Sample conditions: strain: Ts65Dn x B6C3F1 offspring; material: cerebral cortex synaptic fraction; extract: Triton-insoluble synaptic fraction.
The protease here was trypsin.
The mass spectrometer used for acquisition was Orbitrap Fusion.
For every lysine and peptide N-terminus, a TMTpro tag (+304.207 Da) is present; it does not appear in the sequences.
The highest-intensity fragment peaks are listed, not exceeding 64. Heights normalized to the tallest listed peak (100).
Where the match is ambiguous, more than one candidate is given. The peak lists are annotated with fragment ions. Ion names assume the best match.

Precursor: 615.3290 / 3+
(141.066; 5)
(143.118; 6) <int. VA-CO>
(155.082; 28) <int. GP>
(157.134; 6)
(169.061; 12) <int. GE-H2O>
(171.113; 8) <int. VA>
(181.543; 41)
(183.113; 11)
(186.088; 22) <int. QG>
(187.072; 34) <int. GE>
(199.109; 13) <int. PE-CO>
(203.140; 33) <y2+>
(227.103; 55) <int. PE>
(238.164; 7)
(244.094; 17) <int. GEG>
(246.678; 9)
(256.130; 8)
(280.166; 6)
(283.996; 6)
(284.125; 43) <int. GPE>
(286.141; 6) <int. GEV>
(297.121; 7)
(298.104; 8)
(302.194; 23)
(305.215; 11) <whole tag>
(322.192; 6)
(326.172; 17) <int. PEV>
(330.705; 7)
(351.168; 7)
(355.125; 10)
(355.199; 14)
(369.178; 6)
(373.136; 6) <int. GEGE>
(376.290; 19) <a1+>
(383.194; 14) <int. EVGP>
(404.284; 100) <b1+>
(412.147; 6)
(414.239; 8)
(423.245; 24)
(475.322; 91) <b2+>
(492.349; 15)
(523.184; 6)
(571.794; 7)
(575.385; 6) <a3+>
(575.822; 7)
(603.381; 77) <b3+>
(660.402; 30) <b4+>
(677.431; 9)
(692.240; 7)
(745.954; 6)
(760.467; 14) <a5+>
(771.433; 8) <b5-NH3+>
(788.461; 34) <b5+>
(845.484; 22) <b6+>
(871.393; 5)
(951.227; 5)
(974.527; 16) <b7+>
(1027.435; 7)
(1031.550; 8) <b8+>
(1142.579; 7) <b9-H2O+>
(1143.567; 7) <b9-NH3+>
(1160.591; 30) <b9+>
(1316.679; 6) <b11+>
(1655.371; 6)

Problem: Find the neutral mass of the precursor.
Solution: With 1.00728 as the proton mass, (m/z − 1.00728) × 3 = 1842.965 Da.

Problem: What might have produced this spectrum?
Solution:
1. VAQGQGEGEVGPEVAL: firm

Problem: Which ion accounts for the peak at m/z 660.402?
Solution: The signal at m/z 660.402 corresponds to b4+, namely the first 4 residues (VAQG), charge 1+.